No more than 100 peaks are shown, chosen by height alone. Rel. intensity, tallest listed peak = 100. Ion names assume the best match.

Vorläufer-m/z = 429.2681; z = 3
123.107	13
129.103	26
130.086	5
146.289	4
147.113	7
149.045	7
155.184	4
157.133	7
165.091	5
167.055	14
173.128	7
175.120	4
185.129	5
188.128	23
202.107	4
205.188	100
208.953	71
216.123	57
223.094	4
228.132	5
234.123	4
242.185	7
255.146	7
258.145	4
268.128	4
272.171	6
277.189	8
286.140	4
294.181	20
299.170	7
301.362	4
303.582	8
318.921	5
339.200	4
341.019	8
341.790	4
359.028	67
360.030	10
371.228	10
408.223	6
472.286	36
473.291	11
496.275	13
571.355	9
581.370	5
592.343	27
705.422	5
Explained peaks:
147.11 → y_1 +K
294.18 → y_2 +F
408.22 → y_3 +N
592.34 → y_5 +AI
705.42 → y_6 +I
242.19 → b_2 +LK
371.23 → b_3 +E
581.37 → b_5 +PI
129.10 → y_1-H2O
130.09 → y_1-NH3
Peptide: LKEPIIAINFK, probability 90%
Calculated mass: 1284.7806 Da
Error: +1.5 ppm
Matched intensity: 17%
Bond coverage: 7 of 10
Organism: Pyrococcus furiosus

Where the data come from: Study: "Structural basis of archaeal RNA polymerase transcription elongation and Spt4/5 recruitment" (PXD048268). Species: Pyrococcus furiosus. Recorded for this sample: material: His-tag affinity eluate from cell lysate; genotype: His-tagged rpoD (RNA polymerase subunit D); treatment: pulldown bait: His-tagged RNA polymerase; time: 12 hours growth; medium: half-strength SME with yeast extract, peptone, pyruvate; setting: 95 °C, anaerobic. Proteins were proteolysed with trypsin. The mass spectrometer used for acquisition was Q Exactive HF.